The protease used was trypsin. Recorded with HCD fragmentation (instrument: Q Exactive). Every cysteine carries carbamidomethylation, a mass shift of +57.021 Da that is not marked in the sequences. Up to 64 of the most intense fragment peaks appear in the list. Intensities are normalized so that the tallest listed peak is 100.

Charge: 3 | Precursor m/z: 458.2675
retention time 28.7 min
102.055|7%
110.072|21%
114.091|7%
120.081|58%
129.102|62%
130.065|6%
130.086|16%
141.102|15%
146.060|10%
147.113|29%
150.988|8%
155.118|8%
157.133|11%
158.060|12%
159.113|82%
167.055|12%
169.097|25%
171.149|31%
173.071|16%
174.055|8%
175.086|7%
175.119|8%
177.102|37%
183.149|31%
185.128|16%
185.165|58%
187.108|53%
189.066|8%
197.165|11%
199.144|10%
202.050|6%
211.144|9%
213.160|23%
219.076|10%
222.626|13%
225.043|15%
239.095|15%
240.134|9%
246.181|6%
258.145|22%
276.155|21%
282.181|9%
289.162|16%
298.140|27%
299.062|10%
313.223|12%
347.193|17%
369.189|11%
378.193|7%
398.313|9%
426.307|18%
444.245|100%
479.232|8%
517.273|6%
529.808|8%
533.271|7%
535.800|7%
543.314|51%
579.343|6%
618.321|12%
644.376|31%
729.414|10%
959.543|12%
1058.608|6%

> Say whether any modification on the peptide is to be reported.
Yes. Modification list: dioxidation on W5.

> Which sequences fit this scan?
KLALW[Dioxidation]SVVPAEK - 90%

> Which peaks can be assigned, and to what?
102.06 is immonium E | 129.10 is y1-H2O | 130.09 is y1-NH3 | 147.11 is y1 | 222.63 is y4++ | 258.15 is y2-H2O | 276.16 is y2 | 298.14 is int(PAE) | 313.22 is b3 | 347.19 is y3 | 398.31 is a4 | 426.31 is b4 | 444.25 is y4 | 543.31 is y5 | 644.38 is b5 | 729.41 is y7

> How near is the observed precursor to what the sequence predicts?
Theoretical m/z 458.2660; mass error +3.3 ppm.

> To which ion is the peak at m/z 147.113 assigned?
The identity of the m/z 147.113 peak is y1: the last residue (K), charge 1+.

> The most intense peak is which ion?
The ion y4 gives the peak at m/z 444.245; it corresponds to the last 4 residues (PAEK), charge 1+.